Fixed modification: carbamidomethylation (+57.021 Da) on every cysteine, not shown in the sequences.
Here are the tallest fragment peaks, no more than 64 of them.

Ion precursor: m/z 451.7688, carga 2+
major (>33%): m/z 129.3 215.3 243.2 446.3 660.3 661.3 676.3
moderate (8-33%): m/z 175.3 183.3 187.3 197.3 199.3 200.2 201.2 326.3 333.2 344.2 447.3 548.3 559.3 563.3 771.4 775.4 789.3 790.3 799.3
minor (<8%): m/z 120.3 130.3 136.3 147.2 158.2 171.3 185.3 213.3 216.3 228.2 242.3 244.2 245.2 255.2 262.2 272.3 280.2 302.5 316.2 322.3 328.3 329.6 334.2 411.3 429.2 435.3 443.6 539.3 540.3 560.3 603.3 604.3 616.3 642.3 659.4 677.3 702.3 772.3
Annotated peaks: y1+ +R 175.3, y2+ +S 262.2, y3+ +A 333.2, y4+ +I 446.3, y5+ +L 559.3, y6+ +T 660.3, y7+ +E 789.3, b2+ +LE 243.2, b3+ +T 344.2, y2-NH3+ 245.2, b3-H2O+ 326.3, a2+ 215.3, y4+ isotope 447.3, y5+ isotope 560.3, y6+ isotope 661.3, y7+ isotope 790.3
Proposed sequence: LETLIASR
Reliability: 0.99
Close rivals: none
Molecular formula: C39H71N11O13
Calculated monoisotopic mass: 901.5233 Da
Share of listed intensity explained: 50%
Backbone bonds with an ion: 7 of 7
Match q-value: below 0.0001
Measured neutral mass: 901.523 Da
Order taken from the database: none

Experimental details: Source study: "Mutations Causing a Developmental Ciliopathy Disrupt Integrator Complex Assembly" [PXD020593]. The study's record names Drosophila melanogaster and Homo sapiens. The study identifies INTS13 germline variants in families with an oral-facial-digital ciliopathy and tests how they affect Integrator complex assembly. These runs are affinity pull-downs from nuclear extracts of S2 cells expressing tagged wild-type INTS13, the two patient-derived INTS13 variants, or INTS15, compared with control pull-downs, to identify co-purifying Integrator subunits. Sample conditions: strain: S2. The sample was digested using trypsin. Analysis was carried out on Orbitrap Fusion. Expect fragment mass errors of up to 0.5 m/z.